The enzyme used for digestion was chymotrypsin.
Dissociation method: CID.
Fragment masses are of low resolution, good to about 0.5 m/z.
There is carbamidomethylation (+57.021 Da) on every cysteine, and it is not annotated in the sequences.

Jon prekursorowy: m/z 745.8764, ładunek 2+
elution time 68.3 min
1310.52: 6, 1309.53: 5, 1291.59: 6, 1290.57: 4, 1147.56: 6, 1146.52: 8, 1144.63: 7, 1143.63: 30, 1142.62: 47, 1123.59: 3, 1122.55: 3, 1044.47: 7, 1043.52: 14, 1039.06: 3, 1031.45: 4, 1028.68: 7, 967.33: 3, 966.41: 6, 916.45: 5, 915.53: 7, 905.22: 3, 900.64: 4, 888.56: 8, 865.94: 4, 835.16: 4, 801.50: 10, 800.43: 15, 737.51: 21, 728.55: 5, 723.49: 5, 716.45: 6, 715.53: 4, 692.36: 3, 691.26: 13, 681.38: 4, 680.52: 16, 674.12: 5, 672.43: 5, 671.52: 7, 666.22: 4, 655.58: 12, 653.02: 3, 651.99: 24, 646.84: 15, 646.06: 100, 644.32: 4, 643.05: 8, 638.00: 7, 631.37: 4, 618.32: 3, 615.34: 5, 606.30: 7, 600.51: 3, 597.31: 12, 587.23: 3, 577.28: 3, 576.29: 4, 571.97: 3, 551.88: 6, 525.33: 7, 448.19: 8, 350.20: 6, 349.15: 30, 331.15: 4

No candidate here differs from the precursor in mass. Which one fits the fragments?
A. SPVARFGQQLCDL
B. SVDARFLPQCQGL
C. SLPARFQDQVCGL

C

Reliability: 0.99
Peak annotations: 331.15 [y3-18]; 349.15 [y3]; 350.20 [y3 iso1]; 448.19 [y4]; 525.33 [b5]; 576.29 [y5]; 597.31 [y10^2]; 646.06 [y11^2]; 651.99 [b11^2]; 680.52 [b12^2]; 691.26 [y6]; 692.36 [y6 iso1]; 800.43 [b7]; 915.53 [b8]; 916.45 [b8 iso1]; 966.41 [y8]; 967.33 [y8 iso1]; 1043.52 [b9]; 1044.47 [b9 iso1]; 1122.55 [y9]; 1142.62 [b10]; 1143.63 [b10 iso1]; 1290.57 [y11]